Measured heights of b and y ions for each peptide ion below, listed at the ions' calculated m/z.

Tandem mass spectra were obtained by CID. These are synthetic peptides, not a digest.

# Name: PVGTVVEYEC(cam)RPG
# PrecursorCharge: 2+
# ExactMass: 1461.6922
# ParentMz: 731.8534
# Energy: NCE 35
idx        m/z        I(rel)     ion
1          254.150    70         b(3)+
2          329.193    60         y(3)+
3          355.198    100        b(4)+
4          454.266    170        b(5)+
5          455.690    30         y(7)++
6          489.224    230        y(4)+
7          553.334    180        b(6)+
8          554.758    50         y(9)++
9          618.266    240        y(5)+
10         633.793    20         y(11)++
11         645.811    759        b(11)++
12         682.377    110        b(7)+
13         683.327    90         y(12)++
14         694.337    70         b(12)++
15         781.330    460        y(6)+
16         845.440    70         b(8)+
17         910.372    699        y(7)+
18         974.483    80         b(9)+
19         1009.441   999        y(8)+
20         1108.509   240        y(9)+
21         1134.514   30         b(10)+
22         1209.557   60         y(10)+
23         1266.578   360        y(11)+
24         1290.615   100        b(11)+
25         1365.647   20         y(12)+
END

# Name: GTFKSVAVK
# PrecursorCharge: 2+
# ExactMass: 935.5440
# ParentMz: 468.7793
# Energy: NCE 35
idx        m/z        I(rel)     ion
1          147.113    272        y(1)+
2          246.181    182        y(2)+
3          317.218    91         y(3)+
4          389.745    999        y(7)++
5          416.287    182        y(4)+
6          440.269    454        y(8)++
7          503.319    818        y(5)+
8          631.414    454        y(6)+
9          691.377    272        b(7)+
10         778.482    272        y(7)+
11         790.446    545        b(8)+
END

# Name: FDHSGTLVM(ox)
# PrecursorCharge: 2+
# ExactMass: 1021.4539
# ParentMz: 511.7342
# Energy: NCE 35
idx        m/z        I(rel)     ion
1          166.053    470        y(1)+
2          263.103    20         b(2)+
3          265.122    330        y(2)+
4          378.206    70         y(3)+
5          379.677    20         b(7)++
6          380.687    10         y(7)++
7          400.162    30         b(3)+
8          429.211    80         b(8)++
9          438.200    50         y(8)++
10         479.253    300        y(4)+
11         487.194    30         b(4)+
12         536.275    10         y(5)+
13         623.307    20         y(6)+
14         645.263    80         b(6)+
15         758.347    310        b(7)+
16         760.366    20         y(7)+
17         857.415    999        b(8)+
18         875.393    10         y(8)+
END

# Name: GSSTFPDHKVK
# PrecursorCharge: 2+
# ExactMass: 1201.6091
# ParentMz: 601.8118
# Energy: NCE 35
idx        m/z        I(rel)     ion
1          246.181    53         y(2)+
2          333.140    79         b(4)+
3          374.276    53         y(3)+
4          435.745    105        y(7)++
5          480.209    158        b(5)+
6          486.269    105        y(8)++
7          511.335    342        y(4)+
8          528.759    131        b(10)++
9          529.785    210        y(9)++
10         577.262    79         b(6)+
11         626.362    26         y(5)+
12         692.289    79         b(7)+
13         723.415    999        y(6)+
14         829.348    53         b(8)+
15         870.483    447        y(7)+
16         957.442    105        b(9)+
17         971.531    53         y(8)+
18         1056.511   184        b(10)+
END

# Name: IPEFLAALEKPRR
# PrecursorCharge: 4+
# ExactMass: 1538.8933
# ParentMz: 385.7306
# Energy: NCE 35
idx        m/z        I(rel)     ion
1          278.688    10         y(4)++
2          290.515    30         y(7)+++
3          314.194    40         y(8)+++
4          343.209    20         y(5)++
5          399.751    50         y(6)++
6          435.269    100        y(7)++
7          443.926    30         y(11)+++
8          470.788    100        y(8)++
9          476.277    999        y(12)+++
10         487.255    30         b(4)+
11         600.339    50         b(5)+
END

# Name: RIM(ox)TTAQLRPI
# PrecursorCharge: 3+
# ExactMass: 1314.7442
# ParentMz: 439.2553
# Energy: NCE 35
idx        m/z        I(rel)     ion
1          132.102    28         y(1)+
2          229.155    253        y(2)+
3          249.674    84         y(4)++
4          270.192    14         b(2)+
5          310.165    281        b(5)++
6          313.703    633        y(5)++
7          345.684    464        b(6)++
8          349.221    380        y(6)++
9          385.256    492        y(3)+
10         399.745    28         y(7)++
11         409.713    577        b(7)++
12         417.228    141        b(3)+
13         450.269    28         y(8)++
14         466.255    436        b(8)++
15         498.340    900        y(4)+
16         518.276    56         b(4)+
17         544.306    999        b(9)++
18         592.832    42         b(10)++
19         619.323    338        b(5)+
20         626.398    943        y(5)+
21         690.360    394        b(6)+
22         697.436    267        y(6)+
23         818.419    113        b(7)+
END

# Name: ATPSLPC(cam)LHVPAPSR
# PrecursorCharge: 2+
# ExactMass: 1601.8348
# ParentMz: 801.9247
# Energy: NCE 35
idx        m/z        I(rel)     ion
1          359.204    20         y(3)+
2          430.241    10         y(4)+
3          470.261    40         b(5)+
4          527.294    380        y(5)+
5          538.781    20         b(10)++
6          567.314    130        b(6)+
7          623.840    30         y(11)++
8          626.362    100        y(6)+
9          667.356    10         y(12)++
10         671.353    20         b(13)++
11         714.869    20         b(14)++
12         715.882    999        y(13)++
13         727.344    50         b(7)+
14         763.421    120        y(7)+
15         766.406    40         y(14)++
16         840.428    20         b(8)+
17         876.505    40         y(8)+
18         977.487    70         b(9)+
19         1036.536   30         y(9)+
20         1076.556   270        b(10)+
21         1133.588   559        y(10)+
22         1173.609   10         b(11)+
23         1244.646   30         b(12)+
24         1246.672   20         y(11)+
25         1333.704   10         y(12)+
26         1428.730   10         b(14)+
27         1430.757   20         y(13)+
END

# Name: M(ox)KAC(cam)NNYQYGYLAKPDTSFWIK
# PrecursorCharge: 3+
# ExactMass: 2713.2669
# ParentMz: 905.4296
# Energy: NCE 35
idx        m/z        I(rel)     ion
1          276.138    23         b(2)+
2          347.175    46         b(3)+
3          446.276    46         y(3)+
4          497.256    46         y(8)++
5          507.205    46         b(4)+
6          513.710    23         b(8)++
7          561.303    93         y(9)++
8          593.345    46         y(4)+
9          595.242    23         b(9)++
10         596.822    93         y(10)++
11         621.248    46         b(5)+
12         623.753    46         b(10)++
13         653.364    70         y(11)++
14         680.377    70         y(5)+
15         705.284    93         b(11)++
16         734.895    116        y(12)++
17         735.291    70         b(6)+
18         761.826    70         b(12)++
19         763.406    93         y(13)++
20         781.424    232        y(6)+
21         797.345    139        b(13)++
22         844.938    116        y(14)++
23         861.392    186        b(14)++
24         896.451    465        y(7)+
25         898.355    23         b(7)+
26         967.432    163        b(16)++
27         990.499    93         y(16)++
28         993.504    999        y(8)+
29         1026.413   116        b(8)+
30         1047.520   163        y(17)++
31         1061.472   70         b(18)++
32         1104.542   186        y(18)++
33         1121.599   325        y(9)+
34         1135.006   93         b(19)++
35         1184.557   581        y(19)++
36         1189.476   70         b(9)+
37         1192.636   232        y(10)+
38         1220.076   953        y(20)++
39         1228.046   93         b(20)++
40         1246.498   23         b(10)+
41         1284.123   46         y(21)++
42         1284.588   186        b(21)++
43         1305.720   70         y(11)+
44         1409.561   70         b(11)+
45         1522.645   93         b(12)+
46         1525.805   70         y(13)+
47         1593.682   116        b(13)+
END

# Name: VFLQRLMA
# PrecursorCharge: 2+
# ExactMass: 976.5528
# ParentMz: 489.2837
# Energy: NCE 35
idx        m/z        I(rel)     ion
1          221.095    110        y(2)+
2          245.644    30         y(4)++
3          247.144    360        b(2)+
4          334.180    30         y(3)+
5          360.228    100        b(3)+
6          366.215    150        y(6)++
7          379.240    110        b(6)++
8          439.749    80         y(7)++
9          444.760    999        b(7)++
10         618.339    260        y(5)+
11         644.388    70         b(5)+
12         731.423    789        y(6)+
13         757.472    320        b(6)+
14         878.492    40         y(7)+
15         888.512    30         b(7)+
END

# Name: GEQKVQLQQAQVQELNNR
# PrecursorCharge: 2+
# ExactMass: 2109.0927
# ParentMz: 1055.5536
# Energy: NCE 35
idx        m/z        I(rel)     ion
1          315.130    25         b(3)+
2          403.205    275        y(3)+
3          443.225    112        b(4)+
4          516.289    350        y(4)+
5          542.293    575        b(5)+
6          555.799    12         b(10)++
7          645.331    437        y(5)+
8          669.362    37         b(12)++
9          670.352    225        b(6)+
10         773.390    999        y(6)+
11         783.436    412        b(7)+
12         784.911    150        y(13)++
13         834.445    12         y(14)++
14         854.455    62         b(15)++
15         872.458    737        y(7)+
16         898.492    512        y(15)++
17         911.495    325        b(8)+
18         962.522    837        y(16)++
19         1000.517   674        y(8)+
20         1027.043   12         y(17)++
21         1039.553   375        b(9)+
22         1071.554   887        y(9)+
23         1110.590   275        b(10)+
24         1199.613   874        y(10)+
25         1238.649   337        b(11)+
26         1327.671   961        y(11)+
27         1337.717   524        b(12)+
28         1440.755   599        y(12)+
29         1465.776   250        b(13)+
30         1568.814   937        y(13)+
31         1594.818   200        b(14)+
32         1667.882   425        y(14)+
33         1707.902   162        b(15)+
34         1821.945   75         b(16)+
35         1935.988   87         b(17)+
END

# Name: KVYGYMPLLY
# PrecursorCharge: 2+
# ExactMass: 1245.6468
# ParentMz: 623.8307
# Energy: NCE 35
idx        m/z        I(rel)     ion
1          182.081    90         y(1)+
2          228.171    10         b(2)+
3          295.165    200        y(2)+
4          391.234    40         b(3)+
5          420.210    20         b(7)++
6          448.255    20         b(4)+
7          476.752    70         b(8)++
8          505.302    659        y(4)+
9          533.294    999        b(9)++
10         611.319    669        b(5)+
11         636.343    490        y(5)+
12         742.359    619        b(6)+
13         799.406    10         y(6)+
14         839.412    20         b(7)+
15         856.427    40         y(7)+
16         952.496    410        b(8)+
17         1019.491   40         y(8)+
18         1065.580   639        b(9)+
END